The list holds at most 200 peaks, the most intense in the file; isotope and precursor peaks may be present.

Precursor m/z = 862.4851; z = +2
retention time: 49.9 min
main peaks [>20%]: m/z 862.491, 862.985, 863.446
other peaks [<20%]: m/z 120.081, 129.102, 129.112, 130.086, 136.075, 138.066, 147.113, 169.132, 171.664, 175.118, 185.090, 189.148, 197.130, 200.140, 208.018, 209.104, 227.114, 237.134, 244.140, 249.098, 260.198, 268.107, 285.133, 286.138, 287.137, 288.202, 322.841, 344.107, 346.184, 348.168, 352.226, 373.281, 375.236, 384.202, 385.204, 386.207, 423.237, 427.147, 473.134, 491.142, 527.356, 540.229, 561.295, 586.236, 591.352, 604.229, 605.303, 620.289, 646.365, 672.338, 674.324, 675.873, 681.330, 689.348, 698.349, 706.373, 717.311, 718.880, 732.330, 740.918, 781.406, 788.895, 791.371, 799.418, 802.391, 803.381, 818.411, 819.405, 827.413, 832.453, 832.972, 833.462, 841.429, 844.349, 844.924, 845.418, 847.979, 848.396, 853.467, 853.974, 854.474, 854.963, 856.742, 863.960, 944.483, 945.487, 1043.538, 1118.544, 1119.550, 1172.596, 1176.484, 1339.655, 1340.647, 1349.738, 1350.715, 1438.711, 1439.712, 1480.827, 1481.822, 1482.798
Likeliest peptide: SRPVLQVFVHGESLR [0.98]
Mods: none
Share of listed intensity explained: 10%
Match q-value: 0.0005
Precursor neutral mass: 1722.956 Da
Residues whose order the peaks leave open: S1-R2, P3-V7, F8-V9, G11-E12
Interpreted peaks: precursor-NH3^2 at 853.974 | y13 at 1480.827 | b2-NH3 at 227.114 | precursor-NH3^2 13C at 854.474 | y1 at 175.118 | b2 at 244.140 | y13 13C at 1481.822 | y3 at 375.236 | precursor-H2O^2 at 853.467 | y2 at 288.202 | int FVH at 384.202 | y6 at 698.349 | b12 at 1349.738 | imm. F at 120.081 | b13^2 at 718.880 | y8 at 944.483 | b4-NH3 at 423.237 | y5 at 561.295 | y13^2 at 740.918 | y8 13C at 945.487 | y6-NH3 at 681.330 | imm. R at 129.112

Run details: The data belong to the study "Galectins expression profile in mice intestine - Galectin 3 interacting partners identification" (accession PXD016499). Sample from Mus musculus. Sample conditions: strain: C57BL/6; material: jejunum enterocytes. The sample was digested using trypsin. Acquired with HCD fragmentation.